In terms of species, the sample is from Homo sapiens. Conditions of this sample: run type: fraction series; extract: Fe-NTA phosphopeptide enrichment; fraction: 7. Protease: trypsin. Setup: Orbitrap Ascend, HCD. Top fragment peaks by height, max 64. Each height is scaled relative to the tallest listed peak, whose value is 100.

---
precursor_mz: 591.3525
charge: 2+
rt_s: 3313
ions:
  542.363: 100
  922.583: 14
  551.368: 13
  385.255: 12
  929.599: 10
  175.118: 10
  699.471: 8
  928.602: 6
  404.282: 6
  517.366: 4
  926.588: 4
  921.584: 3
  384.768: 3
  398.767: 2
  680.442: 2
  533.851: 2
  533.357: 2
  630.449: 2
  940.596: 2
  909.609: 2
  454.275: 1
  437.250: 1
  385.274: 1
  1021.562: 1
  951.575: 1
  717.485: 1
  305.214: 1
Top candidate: [TMTpro]-VLLS[Phospho]PIR (secure)
Modified residues: a TMTpro tag on the N-terminus and phosphorylation on S4; Formula: C45[13C]7H94N11[15N]2O15P; Calculated mass: 1180.6906 Da; Mass error: -0.1 ppm; Explained intensity: 69%; Backbone bonds with an ion: 5 of 6; Neutral mass: 1180.690 Da
Peak identities: 175.118 (y1), 305.214 (tag ion), 385.255 (y3), 404.282 (b1), 454.275 (y4-H3PO4), 517.366 (b2), 542.363 (precursor-H3PO4 2+), 630.449 (b3), 680.442 (y6-H3PO4), 699.471 (b4-H3PO4), 909.609 (b6-H3PO4)